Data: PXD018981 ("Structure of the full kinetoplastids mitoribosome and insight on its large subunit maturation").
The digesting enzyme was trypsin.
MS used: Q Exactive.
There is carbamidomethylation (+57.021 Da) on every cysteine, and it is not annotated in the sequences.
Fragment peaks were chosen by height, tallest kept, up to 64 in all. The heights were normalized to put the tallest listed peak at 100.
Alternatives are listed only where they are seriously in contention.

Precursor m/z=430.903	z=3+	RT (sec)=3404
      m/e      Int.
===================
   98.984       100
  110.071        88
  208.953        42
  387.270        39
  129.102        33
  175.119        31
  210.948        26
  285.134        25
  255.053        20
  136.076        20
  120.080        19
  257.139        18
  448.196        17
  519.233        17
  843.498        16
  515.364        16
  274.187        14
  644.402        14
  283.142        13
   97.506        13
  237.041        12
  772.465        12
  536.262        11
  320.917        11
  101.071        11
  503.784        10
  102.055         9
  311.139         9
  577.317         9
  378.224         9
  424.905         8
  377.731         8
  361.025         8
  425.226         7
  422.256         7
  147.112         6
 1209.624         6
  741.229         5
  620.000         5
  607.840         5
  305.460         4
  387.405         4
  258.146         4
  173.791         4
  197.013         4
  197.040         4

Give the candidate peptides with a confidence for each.
HFYAQEKLVR - 0.99

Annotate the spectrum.
101.071 -> imm Q | 102.055 -> imm E | 110.071 -> imm H | 120.080 -> imm F | 136.076 -> imm Y | 175.119 -> y1 | 257.139 -> a2 | 258.146 -> int. EK | 274.187 -> y2 | 283.142 -> int. FY-CO | 285.134 -> b2 | 311.139 -> int. FY | 377.731 -> y6-H2O++ | 378.224 -> y6-NH3++ | 387.270 -> y3 | 422.256 -> y7++ | 424.905 -> precursor-H2O+++ | 425.226 -> precursor-NH3+++ | 448.196 -> b3 | 503.784 -> y8++ | 515.364 -> y4 | 519.233 -> b4 | 577.317 -> y9++ | 644.402 -> y5 | 772.465 -> y6 | 843.498 -> y7

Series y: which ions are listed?
y1, y2, y3, y4, y5, y6, y7, y8 and y9.

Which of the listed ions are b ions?
b2, b3 and b4.

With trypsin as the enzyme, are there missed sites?
Missed cleavage count: 1; located after K7.